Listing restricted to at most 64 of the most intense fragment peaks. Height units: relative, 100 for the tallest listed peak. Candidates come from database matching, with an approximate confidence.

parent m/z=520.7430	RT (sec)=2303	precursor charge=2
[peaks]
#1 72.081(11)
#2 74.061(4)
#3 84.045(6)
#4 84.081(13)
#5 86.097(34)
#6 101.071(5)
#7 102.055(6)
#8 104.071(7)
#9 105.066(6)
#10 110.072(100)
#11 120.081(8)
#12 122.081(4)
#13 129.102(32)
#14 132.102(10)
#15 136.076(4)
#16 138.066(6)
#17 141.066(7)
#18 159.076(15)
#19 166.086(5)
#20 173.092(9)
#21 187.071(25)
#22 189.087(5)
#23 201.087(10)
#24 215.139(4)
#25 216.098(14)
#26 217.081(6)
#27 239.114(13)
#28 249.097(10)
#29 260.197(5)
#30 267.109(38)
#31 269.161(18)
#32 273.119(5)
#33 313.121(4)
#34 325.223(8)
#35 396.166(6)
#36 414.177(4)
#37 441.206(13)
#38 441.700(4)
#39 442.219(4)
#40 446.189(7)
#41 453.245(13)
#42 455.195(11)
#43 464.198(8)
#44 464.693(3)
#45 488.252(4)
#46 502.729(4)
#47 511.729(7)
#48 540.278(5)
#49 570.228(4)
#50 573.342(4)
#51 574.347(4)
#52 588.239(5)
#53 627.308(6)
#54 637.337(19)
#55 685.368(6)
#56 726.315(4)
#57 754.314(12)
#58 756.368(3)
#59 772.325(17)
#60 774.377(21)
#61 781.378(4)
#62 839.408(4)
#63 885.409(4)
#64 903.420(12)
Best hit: HEFSSPSHL [99%]
Modified residues: none
Molecular formula: C46H65N13O15
Theoretical neutral mass: 1039.4723 Da
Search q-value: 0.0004
Source protein: Tumor protein 63 (TP63, Q9H3D4)
Stretches of unproven order: P6-S7
Identified fragments:
110.072: Imm-H
267.109: b2+
86.097: Imm-L/I
774.377: y7+
269.161: y2+
772.325: b7+
239.114: a2+
453.245: y4+
903.420: y8+
754.314: b7-H2O+
455.195: b8++
132.102: y1+
249.097: b2-H2O+
120.081: Imm-F
446.189: b8-H2O++
102.055: Imm-E
396.166: b3-H2O+
627.308: y6+
84.045: Imm-E-H2O
588.239: b5+
540.278: y5+
885.409: y8-H2O+
414.177: b3+
570.228: b5-H2O+
756.368: y7-H2O+

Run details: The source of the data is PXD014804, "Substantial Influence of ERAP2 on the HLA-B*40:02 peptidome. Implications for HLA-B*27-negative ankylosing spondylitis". Taxon: Homo sapiens. The sample: strain: HMy2.C1R transfected with HLA-B*40:02; material: B lymphoblastoid cells; extract: HLA class I-bound peptides (W6/32 immunoaffinity, acid elution). Prep note: protease digestion skipped. Fragment spectra were generated by HCD and measured on Q Exactive.